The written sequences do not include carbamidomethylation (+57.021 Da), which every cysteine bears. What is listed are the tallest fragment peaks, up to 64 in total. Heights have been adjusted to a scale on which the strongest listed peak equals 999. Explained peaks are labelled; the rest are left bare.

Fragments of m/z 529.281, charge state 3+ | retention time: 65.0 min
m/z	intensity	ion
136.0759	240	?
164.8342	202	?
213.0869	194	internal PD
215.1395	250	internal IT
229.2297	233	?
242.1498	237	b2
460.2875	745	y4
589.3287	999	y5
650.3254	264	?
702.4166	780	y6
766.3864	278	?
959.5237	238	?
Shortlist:
  LQMEPDAVLEAITR [high]
Molecular formula: C68H116N18O23S
Calculated monoisotopic mass: 1584.8181 Da
Share of listed intensity explained: 69%
Cleavages seen: 4 of 13
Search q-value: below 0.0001
Source protein: 2-isopropylmalate synthase (leuA, B8H607)
Taxon: Caulobacter vibrioides
Observed mass: 1584.821 Da
Order not shown by the fragments: L1-Q2, M3-V8, A11-R14

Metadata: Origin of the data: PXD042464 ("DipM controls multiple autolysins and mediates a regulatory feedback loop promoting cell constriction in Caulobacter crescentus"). The sample comes from Caulobacter vibrioides. Digest: trypsin. Setup: Q Exactive Plus, HCD.